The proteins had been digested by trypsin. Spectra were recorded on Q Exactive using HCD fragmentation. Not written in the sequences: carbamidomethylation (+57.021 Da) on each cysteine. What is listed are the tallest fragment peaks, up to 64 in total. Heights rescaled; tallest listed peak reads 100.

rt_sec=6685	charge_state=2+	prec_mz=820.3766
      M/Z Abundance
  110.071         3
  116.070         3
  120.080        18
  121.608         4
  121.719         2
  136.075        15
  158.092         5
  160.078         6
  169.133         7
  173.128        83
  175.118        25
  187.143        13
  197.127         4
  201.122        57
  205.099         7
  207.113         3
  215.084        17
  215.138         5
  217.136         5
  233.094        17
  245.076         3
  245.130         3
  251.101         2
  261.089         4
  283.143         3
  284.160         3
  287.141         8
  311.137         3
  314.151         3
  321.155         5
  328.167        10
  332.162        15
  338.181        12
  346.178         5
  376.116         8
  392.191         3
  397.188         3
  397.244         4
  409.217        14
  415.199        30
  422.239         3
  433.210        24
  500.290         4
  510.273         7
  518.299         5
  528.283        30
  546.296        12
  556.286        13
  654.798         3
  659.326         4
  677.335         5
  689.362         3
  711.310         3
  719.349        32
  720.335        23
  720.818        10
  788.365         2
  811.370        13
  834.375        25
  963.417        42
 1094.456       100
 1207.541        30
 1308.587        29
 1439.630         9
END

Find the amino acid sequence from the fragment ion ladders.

The precursor at m/z 820.3766, charge 2+, has a neutral mass of 1638.739 Da.

Start at 19.018 (water plus a proton) and follow the y series from the C-terminus:
y1 175.118: +156.100 = R
y2 338.181: +163.063 = Y
y3 409.217: +71.036 = A
y4 556.286: +147.069 = F
y5 719.349: +163.063 = Y
y6 834.375: +115.026 = D
y7 963.417: +129.042 = E
y8 1094.456: +131.039 = M
y9 1207.541: +113.085 = L/I
y10 1308.587: +101.046 = T
y11 1439.630: +131.043 = M
Delta mass, final y ion to intact peptide (MH+): 200.12 = a gap that fits L/I + S, or T + V (order open)

b ladder, read from the N-terminal end, beginning with a proton (1.007):
b2 201.122: +200.115 = a gap that fits L/I + S, or T + V (order open)
b3 332.162: +131.040 = M
b4 433.210: +101.048 = T
b5 546.296: +113.086 = L/I
b6 677.335: +131.039 = M

So far the sequence reads [gap 200.115]MTLMEDYFAYR, with masses in place of the unread parts. Mass does not tell L from I, so L stands for either.

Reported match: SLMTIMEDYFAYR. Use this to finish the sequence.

200.115 = SL (calculated 200.116)
The whole peptide comes to 1638.742 Da, against 1638.739 measured.

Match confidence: 0.99
Labelled peaks: 1094.46 = y(8) | 173.13 = a(2) | 201.12 = b(2) | 963.42 = y(7) | 719.35 = y(5) | 415.20 = b(4)-H2O | 528.28 = b(5)-H2O | 1207.54 = y(9) | 1308.59 = y(10) | 175.12 = y(1) | 834.38 = y(6) | 433.21 = b(4) | 120.08 = immonium F | 233.09 = int MT | 215.08 = int MT-H2O | 136.08 = immonium Y | 332.16 = b(3) | 409.22 = y(3) | 811.37 = parent-H2O++ | 556.29 = y(4) | 187.14 = int TI-CO | 546.30 = b(5) | 338.18 = y(2) | 328.17 = int LMT-H2O | 1439.63 = y(11) | 376.12 = int MED | 205.10 = int MT-CO | 215.14 = int TI | 321.16 = y(2)-NH3 | 677.34 = b(6) | 346.18 = int LMT | 518.30 = a(5) | 158.09 = y(1)-NH3 | 217.14 = int LM-CO | 659.33 = b(6)-H2O | 197.13 = int TI-H2O | 261.09 = int ME | 283.14 = int YF-CO | 245.13 = int LM | 311.14 = int YF | 245.08 = int ED | 654.80 = y(10)++ | 392.19 = y(3)-NH3 | 711.31 = y(11)-H2O++ | 314.15 = b(3)-H2O | 788.37 = b(7)-H2O